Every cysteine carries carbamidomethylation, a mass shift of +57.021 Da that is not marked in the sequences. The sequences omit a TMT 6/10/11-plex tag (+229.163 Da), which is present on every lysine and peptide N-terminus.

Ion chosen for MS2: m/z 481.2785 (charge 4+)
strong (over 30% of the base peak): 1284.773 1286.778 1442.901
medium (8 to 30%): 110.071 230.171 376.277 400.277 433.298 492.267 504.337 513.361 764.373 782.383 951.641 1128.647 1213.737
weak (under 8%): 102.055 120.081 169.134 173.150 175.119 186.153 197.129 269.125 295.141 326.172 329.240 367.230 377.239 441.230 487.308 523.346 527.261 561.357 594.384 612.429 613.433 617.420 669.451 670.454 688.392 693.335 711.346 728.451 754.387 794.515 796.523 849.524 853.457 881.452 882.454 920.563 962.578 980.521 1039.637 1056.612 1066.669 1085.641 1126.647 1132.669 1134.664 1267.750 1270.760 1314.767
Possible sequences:
* HCPSAVVPVELQK - 99%
Chemical formula: C80[13C]8H146N20[15N]2O23S | Theoretical neutral mass: 1921.0861 Da | Error: -0.6 ppm | Matched intensity: 28% | Backbone bonds with an ion: 9 of 12 | Protein match: Constitutive coactivator of PPAR-gamma-like protein 1 (FAM120A, Q9NZB2) | Location: 13-25 | Taxon: Homo sapiens | Precursor neutral mass: 1921.085 Da | Residues whose order the peaks leave open: P3-S4, P8-E10
Peaks accounted for: 102.06 -> imm E, 110.07 -> imm H, 230.17 -> intact tag, 326.17 -> internal PVE, 367.23 -> b1, 376.28 -> y1, 441.23 -> b6++, 487.31 -> y2-NH3, 504.34 -> y2, 527.26 -> b2, 617.42 -> y3, 693.34 -> b4-H2O, 711.35 -> b4, 728.45 -> y4-H2O, 754.39 -> a5, 764.37 -> b5-H2O, 782.38 -> b5, 853.46 -> a6, 881.45 -> b6, 980.52 -> b7

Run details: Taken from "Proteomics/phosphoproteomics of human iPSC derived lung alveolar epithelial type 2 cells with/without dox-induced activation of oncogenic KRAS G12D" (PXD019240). The sample is from Homo sapiens. Experimental condition: strain: iPSC line with NKX2-1 GFP and SFTPC tdTomato reporters; material: iPSC-derived alveolar epithelial type 2 cells; genotype: doxycycline-inducible KRAS G12D in AAVS1; extract: whole proteome; tmt mix: doxycycline vs vehicle. Proteolysis: trypsin. Recorded on Q Exactive HF-X. Multiply charged fragments may be listed at their singly charged m/z, since the data were charge-deconvoluted.